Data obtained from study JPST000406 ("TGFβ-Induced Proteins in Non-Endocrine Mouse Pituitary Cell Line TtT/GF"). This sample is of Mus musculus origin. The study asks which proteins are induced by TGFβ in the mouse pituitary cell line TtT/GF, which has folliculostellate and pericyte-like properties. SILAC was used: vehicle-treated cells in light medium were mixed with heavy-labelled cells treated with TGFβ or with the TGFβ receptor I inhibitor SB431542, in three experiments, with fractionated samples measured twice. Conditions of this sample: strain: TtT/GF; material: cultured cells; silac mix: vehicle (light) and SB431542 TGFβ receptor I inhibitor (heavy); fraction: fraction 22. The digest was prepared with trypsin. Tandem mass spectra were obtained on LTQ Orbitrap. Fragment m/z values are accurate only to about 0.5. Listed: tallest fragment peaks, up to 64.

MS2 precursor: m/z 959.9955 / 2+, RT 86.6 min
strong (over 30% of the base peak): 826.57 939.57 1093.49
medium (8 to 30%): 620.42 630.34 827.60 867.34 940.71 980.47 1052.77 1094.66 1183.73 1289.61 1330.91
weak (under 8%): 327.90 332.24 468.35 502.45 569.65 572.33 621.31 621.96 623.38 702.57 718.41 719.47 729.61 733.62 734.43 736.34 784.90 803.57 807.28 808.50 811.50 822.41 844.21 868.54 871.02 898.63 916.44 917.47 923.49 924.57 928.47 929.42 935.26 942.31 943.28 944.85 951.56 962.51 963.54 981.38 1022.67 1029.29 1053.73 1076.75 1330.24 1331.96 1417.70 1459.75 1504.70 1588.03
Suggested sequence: LAM[Oxidation]QEFMILPVGASSFR[Label:13C(6)] (prob. 99%)
PTMs: oxidation on M3 and a heavy SILAC label on R17; Error: -1.2 ppm; Intensity explained: 79%; Bonds covered: 10 of 16; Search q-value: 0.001; Order taken from the database: L1-Q4, G12-A13, S15-R17
Fragment matches:
| m/z | ion |
|---|---|
| 502.45 | y4 |
| 630.34 | y6 |
| 729.61 | y7 |
| 826.57 | y8 |
| 939.57 | y9 |
| 1052.77 | y10 |
| 1183.73 | y11 |
| 1330.91 | y12 |
| 1459.75 | y13 |
| 736.34 | b6 |
| 867.34 | b7 |
| 980.47 | b8 |
| 1093.49 | b9 |
| 1289.61 | b11 |
| 1417.70 | b13 |
| 1504.70 | b14 |
| 962.51 | b8-H2O |
| 827.60 | y8 isotope |
| 940.71 | y9 isotope |
| 981.38 | b8 isotope |
| 1053.73 | y10 isotope |
| 1094.66 | b9 isotope |
| 1331.96 | y12 isotope |